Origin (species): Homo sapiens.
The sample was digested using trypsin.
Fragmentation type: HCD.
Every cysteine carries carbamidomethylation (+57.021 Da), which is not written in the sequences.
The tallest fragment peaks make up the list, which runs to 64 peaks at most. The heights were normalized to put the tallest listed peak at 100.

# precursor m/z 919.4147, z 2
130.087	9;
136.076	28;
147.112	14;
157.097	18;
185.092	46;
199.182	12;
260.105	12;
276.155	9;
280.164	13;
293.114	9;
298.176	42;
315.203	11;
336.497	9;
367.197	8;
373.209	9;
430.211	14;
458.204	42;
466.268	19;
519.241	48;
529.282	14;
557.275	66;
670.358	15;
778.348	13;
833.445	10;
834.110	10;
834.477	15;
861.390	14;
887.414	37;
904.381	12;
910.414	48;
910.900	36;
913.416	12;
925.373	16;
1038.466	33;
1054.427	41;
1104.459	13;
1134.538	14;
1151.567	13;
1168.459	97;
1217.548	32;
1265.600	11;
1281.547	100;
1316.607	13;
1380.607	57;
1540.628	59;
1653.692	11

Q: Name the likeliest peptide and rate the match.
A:
  SPICVLNEM[+15.9949]MQNEEK, 0.90
  SPICVLNEMM[+15.9949]QNEEK, 0.10
These differ only in where the modification sits.

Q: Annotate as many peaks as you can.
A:
y1-NH3: 130.087
y1: 147.112
a2: 157.097
b2: 185.092
int CV: 260.105
y2: 276.155
b3-H2O: 280.164
b3: 298.176
a4: 430.211
b4: 458.204
y4: 519.241
a5: 529.282
b5: 557.275
b6: 670.358
parent-CH4SO^2+: 887.414
parent-NH3^2+: 910.900
y7: 925.373
y9-CH4SO: 1104.459
y9: 1168.459
y10-CH4SO: 1217.548
y10: 1281.547
y11-CH4SO: 1316.607
y11: 1380.607